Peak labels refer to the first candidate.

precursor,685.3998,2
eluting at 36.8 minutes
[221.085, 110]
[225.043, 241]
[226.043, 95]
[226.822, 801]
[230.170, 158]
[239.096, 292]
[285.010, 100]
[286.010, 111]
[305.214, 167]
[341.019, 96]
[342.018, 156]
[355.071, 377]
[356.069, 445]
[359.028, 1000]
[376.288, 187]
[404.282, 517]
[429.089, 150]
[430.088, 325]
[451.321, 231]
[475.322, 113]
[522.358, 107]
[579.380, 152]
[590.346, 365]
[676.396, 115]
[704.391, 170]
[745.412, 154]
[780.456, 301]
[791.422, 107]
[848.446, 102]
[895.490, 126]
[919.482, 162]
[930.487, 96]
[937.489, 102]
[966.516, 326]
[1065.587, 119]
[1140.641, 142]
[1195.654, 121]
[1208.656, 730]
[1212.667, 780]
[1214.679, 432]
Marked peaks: y_1 +K(tmtpro) = 451.321, y_2 +A = 522.358, y_3 +G = 579.380, y_5 +NS = 780.456, y_6 +D = 895.490, y_7 +A = 966.516, b_1 +(tmtpro)-V = 404.282, b_2 +A = 475.322, b_3 +D = 590.346, b_4 +N = 704.391, b_5 +S = 791.422, b_6 +G = 848.446, b_7 +A = 919.482, a_1 = 376.288, precursor-18^2+ = 676.396, whole tag = 305.214
Candidates:
1. (tmtpro)-VADNSGAK(tmtpro)	99%
Modifications: a TMTpro tag on the N-terminus and a TMTpro tag on K8
Monoisotopic mass: 1368.7858 Da
Precursor error: -0.6 ppm
Intensity explained: 31%
Cleavages seen: 7 of 7
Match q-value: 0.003
Protein match: Large ribosomal subunit protein uL14 (rplN, Q6MJ24)
Location: 10-17
Peptide ends: one end was not made by the enzyme
Order not fixed by the main ion series: none

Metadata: Digested with trypsin. Acquisition instrument: Orbitrap Fusion Lumos.